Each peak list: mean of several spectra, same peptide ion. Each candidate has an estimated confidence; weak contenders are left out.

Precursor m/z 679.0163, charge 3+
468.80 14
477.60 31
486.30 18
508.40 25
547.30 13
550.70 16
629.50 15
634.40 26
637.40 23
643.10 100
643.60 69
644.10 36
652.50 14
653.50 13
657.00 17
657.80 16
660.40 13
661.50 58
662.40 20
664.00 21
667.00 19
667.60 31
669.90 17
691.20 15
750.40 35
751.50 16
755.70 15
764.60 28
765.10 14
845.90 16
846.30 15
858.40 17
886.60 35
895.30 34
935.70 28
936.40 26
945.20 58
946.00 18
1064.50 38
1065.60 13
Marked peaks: {"y_4": 508.40, "y_5 +E": 637.40, "y_6 +L": 750.40, "y_8 +NA": 935.70, "y_9 +E": 1064.50, "b_7": 858.40, "b_9^2+ +IE": 550.70, "b_11^2+ +NA": 643.60, "b_13^2+ +LE": 764.60, "b_14^2+ +Y": 845.90, "b_15^2+ +V": 895.30, "b_16^2+ +V": 945.20, "b_11-H2O^2+": 634.40, "b_15-H2O^2+": 886.60, "b_8^2+ or a_4": 486.30, "y_6 isotope": 751.50, "y_9 isotope": 1065.60}
First choice: RDEIENTIENALEYVVK (confident, 99%)
Modified residues: none | Elemental formula: C88H143N23O32 | Monoisotopic mass: 2034.0269 Da | Matched intensity: 47% | Bonds covered: 9 of 16 | Protein match: Lanosterol synthase erg7 (erg7, Q10231)

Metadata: Material from Schizosaccharomyces pombe was analysed. These are CID spectra. Low-resolution MS/MS; allow 0.5 m/z on fragment masses.